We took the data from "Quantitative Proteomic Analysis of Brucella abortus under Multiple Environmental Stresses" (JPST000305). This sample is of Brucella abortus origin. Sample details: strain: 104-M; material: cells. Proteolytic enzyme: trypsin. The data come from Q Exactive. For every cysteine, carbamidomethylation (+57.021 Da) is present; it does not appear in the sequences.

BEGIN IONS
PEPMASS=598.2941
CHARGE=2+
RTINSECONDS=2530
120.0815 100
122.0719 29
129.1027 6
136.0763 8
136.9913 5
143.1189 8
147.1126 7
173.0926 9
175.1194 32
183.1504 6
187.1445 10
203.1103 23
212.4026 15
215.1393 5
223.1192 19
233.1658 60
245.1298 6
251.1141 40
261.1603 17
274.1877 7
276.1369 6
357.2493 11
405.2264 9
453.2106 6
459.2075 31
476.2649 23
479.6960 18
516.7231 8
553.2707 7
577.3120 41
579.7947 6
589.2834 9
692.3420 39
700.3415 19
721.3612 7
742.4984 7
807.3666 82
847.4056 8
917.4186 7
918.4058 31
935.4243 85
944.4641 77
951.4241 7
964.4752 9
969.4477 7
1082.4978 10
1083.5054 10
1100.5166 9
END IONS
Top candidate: LFQDDTAMVR
Posterior probability: 0.99
Next best: n/a
Modified residues: none
Chemical formula: C51H82N14O17S
Theoretical neutral mass: 1194.5703 Da
Intensity explained: 61%
Backbone bonds with an ion: 9 of 9
Protein match: Chaperone protein ClpB (clpB, Q57B27)
Residues: 622-631
Species: Brucella abortus
Neutral mass: 1194.574 Da
Annotated peaks:
175.12  y1 +R
274.19  y2 +V
405.23  y3 +M
476.26  y4 +A
577.31  y5 +T
692.34  y6 +D
807.37  y7 +D
935.42  y8 +Q
1082.50  y9 +F
261.16  b2 +LF
917.42  y8-18
918.41  y8-17
459.21  y8-18(2+)
233.17  a2
589.28  precursor-18(2+)
173.09  int. TA
276.14  int. FQ
120.08  immonium F
1083.51  y9 13C